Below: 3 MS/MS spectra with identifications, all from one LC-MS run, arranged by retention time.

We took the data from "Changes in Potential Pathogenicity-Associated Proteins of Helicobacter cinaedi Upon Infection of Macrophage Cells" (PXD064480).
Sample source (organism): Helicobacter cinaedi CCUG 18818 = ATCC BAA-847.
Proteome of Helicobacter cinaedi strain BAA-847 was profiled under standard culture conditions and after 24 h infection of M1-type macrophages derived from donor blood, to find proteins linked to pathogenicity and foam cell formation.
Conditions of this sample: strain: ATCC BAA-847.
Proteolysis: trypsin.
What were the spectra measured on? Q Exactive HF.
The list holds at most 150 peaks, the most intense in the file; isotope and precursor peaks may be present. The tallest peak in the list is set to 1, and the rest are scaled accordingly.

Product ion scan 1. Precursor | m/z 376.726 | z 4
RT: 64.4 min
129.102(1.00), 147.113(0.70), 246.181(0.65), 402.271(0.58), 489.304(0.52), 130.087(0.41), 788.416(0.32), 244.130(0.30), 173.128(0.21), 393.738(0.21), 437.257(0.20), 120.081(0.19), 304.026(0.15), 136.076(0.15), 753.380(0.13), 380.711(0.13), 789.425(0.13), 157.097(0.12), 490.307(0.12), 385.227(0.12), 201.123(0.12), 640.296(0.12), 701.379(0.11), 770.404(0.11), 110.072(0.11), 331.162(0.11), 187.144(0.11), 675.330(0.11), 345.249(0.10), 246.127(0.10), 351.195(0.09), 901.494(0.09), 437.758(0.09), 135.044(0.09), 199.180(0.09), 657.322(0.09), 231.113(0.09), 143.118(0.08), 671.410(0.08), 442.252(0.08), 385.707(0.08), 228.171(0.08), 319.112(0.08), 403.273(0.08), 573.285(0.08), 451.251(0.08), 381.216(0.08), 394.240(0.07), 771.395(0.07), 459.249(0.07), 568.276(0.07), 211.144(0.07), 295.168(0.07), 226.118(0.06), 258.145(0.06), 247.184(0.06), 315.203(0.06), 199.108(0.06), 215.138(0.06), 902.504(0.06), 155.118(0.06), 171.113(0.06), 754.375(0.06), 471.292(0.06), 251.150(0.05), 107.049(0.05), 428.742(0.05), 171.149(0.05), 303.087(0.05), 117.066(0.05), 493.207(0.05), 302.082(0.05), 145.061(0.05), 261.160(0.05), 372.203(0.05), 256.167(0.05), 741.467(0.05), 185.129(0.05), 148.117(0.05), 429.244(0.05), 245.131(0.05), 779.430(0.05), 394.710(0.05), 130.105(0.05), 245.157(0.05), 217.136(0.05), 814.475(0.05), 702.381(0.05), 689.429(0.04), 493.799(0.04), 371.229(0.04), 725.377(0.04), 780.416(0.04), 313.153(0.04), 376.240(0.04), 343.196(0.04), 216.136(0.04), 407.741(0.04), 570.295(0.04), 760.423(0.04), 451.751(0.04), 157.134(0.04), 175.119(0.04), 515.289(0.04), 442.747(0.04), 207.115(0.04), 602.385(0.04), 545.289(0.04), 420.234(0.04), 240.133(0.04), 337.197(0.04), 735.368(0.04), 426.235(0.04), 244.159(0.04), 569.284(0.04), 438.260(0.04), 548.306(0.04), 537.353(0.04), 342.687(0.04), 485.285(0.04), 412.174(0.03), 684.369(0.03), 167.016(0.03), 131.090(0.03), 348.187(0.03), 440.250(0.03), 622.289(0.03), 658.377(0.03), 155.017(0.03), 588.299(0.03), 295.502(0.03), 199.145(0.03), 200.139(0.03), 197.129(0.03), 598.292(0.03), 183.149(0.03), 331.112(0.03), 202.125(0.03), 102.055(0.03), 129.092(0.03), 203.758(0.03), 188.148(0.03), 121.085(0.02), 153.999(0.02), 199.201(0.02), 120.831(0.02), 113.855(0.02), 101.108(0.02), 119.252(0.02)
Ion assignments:
y1: 147.113
y2: 246.181
y3: 345.249
y3 2+: 173.128
y4: 402.271
y5: 489.304
y5 2+: 245.157
y6: 602.385
y7: 689.429
b2: 216.136
b3: 331.162
b4: 459.249
b5: 588.299
b6: 701.379
b6 2+: 351.195
b7: 814.475
b7 2+: 407.741
b8: 901.494
b8 2+: 451.251
y1-H2O: 129.102
y1-NH3: 130.087
y2-H2O: 228.171
y5-H2O: 471.292
y7-H2O: 671.410
b2-NH3: 199.108
b3-H2O: 313.153
b5-H2O: 570.295
b6-NH3: 684.369
b6-NH3 2+: 342.687
b8-H2O 2+: 442.252
b8-NH3 2+: 442.747
a1: 101.108
internal SGV-H2O: 226.118
internal LSG-H2O: 240.133
internal SGV: 244.130
internal GVV: 256.167
internal LSG: 258.145
internal SGVV: 343.196
internal KEL: 371.229
imm E: 102.055
y1-H2O iso1: 130.105
y1-NH3 iso1: 131.090
y1 iso1: 148.117
internal SGV iso1: 245.131
y2 iso1: 247.184
y4 iso1: 403.273
b8 2+ iso1: 451.751
y5 iso1: 490.307
b6 iso1: 702.381
b8 iso1: 902.504
Call: KSDKELISLSGVVK via the M+1 peak [0.99]

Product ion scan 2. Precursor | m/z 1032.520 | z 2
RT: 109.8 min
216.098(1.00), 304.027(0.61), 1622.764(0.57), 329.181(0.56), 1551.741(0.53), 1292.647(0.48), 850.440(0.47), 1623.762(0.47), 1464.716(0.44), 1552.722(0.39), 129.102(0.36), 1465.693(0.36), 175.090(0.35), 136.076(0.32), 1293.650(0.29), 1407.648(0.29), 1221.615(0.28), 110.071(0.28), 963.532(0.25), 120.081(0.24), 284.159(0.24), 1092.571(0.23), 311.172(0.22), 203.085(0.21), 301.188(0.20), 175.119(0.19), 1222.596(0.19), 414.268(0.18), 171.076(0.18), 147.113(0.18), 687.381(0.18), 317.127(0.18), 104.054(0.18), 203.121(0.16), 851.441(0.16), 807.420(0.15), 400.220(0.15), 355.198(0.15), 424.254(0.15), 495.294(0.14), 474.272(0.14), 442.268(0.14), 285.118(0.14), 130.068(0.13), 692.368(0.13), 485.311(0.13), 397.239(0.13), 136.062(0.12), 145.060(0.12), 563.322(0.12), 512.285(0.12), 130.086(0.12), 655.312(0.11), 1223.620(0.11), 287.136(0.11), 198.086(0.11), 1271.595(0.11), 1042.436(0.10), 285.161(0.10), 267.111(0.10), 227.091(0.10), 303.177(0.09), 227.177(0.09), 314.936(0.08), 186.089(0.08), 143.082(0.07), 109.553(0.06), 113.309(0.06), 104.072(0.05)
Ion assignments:
y1: 175.119
y6: 687.381
y7: 850.440
y8: 963.532
y9: 1092.571
y10: 1221.615
y11: 1292.647
y13: 1464.716
y14: 1551.741
y15: 1622.764
b2: 145.060
b3: 216.098
b4: 329.181
b5: 442.268
b3-H2O: 198.086
b4-H2O: 311.172
b5-H2O: 424.254
b6-H2O: 495.294
a4: 301.188
a5: 414.268
internal LL: 227.177
imm Y: 136.076
y7 iso1: 851.441
y11 iso1: 1293.650
y15 iso1: 1623.762
Call: SGALLASGN[Deamidated]AEEIYGNELVR [0.98]

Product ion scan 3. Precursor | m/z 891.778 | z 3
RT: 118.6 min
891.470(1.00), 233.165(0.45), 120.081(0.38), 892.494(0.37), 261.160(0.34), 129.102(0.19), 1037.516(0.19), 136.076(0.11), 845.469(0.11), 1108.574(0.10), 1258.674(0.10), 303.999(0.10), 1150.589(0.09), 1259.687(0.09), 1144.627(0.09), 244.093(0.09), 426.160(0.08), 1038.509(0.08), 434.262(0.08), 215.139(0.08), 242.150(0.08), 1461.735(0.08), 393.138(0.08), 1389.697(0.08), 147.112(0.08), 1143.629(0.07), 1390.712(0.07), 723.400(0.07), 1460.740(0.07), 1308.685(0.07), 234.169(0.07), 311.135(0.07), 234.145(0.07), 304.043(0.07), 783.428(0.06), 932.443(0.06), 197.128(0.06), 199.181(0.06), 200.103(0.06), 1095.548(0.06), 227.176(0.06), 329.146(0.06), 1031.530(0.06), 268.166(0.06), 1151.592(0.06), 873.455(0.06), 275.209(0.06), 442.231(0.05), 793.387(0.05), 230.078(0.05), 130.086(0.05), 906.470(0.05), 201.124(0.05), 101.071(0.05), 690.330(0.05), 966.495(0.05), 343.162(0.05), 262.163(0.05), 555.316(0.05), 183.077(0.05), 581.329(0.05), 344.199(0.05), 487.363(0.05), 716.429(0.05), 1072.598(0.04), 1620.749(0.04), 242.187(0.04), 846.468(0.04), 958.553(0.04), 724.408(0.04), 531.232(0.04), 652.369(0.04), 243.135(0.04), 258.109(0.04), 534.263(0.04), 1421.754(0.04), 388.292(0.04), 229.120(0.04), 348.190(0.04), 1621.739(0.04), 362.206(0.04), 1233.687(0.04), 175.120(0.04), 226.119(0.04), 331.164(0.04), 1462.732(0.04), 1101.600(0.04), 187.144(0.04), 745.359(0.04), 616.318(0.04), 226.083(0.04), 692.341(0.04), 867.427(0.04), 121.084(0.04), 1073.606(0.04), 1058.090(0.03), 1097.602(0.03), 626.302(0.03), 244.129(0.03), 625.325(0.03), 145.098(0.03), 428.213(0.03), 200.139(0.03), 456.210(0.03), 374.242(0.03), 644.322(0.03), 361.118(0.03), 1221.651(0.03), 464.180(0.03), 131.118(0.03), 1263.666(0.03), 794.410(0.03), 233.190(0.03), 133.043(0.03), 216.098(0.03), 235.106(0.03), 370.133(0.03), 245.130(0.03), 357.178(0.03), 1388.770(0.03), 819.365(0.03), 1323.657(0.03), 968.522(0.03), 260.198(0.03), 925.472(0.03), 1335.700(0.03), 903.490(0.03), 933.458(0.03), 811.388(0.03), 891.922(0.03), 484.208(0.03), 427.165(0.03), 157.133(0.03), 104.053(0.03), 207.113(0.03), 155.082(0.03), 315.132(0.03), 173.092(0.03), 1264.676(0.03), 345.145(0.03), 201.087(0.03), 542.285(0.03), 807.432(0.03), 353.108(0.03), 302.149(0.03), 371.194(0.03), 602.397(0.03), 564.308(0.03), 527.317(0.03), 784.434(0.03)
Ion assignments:
y1: 147.112
y2: 275.209
y3: 388.292
y4: 487.363
y6: 716.429
y7: 845.469
y8: 958.553
y9: 1072.598
y10: 1143.629
y11: 1258.674
y12: 1389.697
y13: 1460.740
y14: 1620.749
y15 2+: 867.427
b2: 261.160
b3: 374.242
y1-H2O: 129.102
y1-NH3: 130.086
a2: 233.165
internal NDV: 329.146
internal NDL: 343.162
internal NIE: 357.178
internal YND: 393.138
internal ANIE: 428.213
internal NDVL: 442.231
internal AYND: 464.180
imm M: 104.053
imm F: 120.081
imm C(cam): 133.043
imm Y: 136.076
imm F iso1: 121.084
a2 iso1: 234.169
b2 iso1: 262.163
y7 iso1: 846.468
y9 iso1: 1073.606
y10 iso1: 1144.627
y11 iso1: 1259.687
y13 iso1: 1461.735
y13 iso2: 1462.732
y14 iso1: 1621.739
Call: FLLTAYNDLC[Carbamidomethyl]AMDANIENDVLKK via the M+2 peak [0.98]